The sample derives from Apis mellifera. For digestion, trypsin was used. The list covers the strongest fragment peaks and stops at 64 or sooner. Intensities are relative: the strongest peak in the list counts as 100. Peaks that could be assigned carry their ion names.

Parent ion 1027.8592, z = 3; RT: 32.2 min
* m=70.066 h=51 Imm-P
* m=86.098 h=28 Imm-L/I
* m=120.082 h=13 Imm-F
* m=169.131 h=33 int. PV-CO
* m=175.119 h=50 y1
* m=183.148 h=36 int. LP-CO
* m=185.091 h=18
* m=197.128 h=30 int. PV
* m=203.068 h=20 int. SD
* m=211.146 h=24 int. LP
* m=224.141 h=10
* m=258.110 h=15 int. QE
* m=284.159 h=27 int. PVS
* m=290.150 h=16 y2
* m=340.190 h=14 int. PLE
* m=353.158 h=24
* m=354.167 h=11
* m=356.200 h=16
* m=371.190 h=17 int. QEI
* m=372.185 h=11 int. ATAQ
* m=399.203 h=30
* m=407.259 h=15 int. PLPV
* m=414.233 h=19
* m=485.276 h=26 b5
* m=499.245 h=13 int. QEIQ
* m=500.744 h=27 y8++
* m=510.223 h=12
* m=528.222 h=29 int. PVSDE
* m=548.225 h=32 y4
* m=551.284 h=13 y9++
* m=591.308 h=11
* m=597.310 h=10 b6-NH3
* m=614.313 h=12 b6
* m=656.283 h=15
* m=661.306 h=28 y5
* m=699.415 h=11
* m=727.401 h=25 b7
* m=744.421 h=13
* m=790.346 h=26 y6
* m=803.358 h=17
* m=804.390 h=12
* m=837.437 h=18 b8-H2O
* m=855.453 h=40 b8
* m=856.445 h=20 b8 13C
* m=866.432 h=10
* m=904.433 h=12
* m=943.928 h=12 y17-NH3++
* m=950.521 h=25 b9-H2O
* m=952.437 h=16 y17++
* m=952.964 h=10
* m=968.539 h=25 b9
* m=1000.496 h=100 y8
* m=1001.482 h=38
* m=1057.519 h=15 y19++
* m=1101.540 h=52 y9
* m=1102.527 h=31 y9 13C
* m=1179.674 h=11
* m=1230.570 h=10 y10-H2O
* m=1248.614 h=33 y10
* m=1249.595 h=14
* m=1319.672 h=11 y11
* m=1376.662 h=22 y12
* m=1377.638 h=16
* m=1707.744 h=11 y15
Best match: IATAQEIQLPLPVSDEGAFTPLEIEEDR (confidence 99%)
Theoretical neutral mass: 3080.5554 Da
From protein: Enolase (102655754, A0A7M7LR35)
Position in protein: 196-223
Organism: Apis mellifera